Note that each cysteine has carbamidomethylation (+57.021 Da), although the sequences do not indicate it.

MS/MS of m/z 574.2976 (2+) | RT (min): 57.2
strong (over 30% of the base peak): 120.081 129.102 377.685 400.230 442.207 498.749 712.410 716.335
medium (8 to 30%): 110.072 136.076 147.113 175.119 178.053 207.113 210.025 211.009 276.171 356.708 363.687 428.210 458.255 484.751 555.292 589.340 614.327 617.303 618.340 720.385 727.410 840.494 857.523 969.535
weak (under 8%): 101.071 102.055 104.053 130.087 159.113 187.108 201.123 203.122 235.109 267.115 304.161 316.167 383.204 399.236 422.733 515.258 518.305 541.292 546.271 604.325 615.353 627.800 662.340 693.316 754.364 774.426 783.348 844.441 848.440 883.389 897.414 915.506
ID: GVFKPWEER
Confidence: 0.95
Formula: C54H78N14O14
Explained intensity: 24%
Bond coverage: 4 of 8
Stretches of unproven order: G1-F3, P5-E7
Ions assigned: 175.12 = y(1) +R; 716.34 = y(5); 304.16 = b(3) +GVF; 844.44 = b(7); 129.10 = a(2); 276.17 = a(3); 102.06 = immonium E; 120.08 = immonium F
Likely interfering peptide: SRFPEHELIVDPQR [z=3] - 400.23 = y(3); 515.26 = y(4); 614.33 = y(5); 617.30 = b(5); 727.41 = y(6); 754.36 = b(6); 840.49 = y(7); 969.54 = y(8)

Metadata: The sample comes from Mus musculus. Sample conditions: genotype: wild type; health: healthy. The proteins underwent trypsin digestion. MS2 spectra: HCD, acquired on Q Exactive HF-X.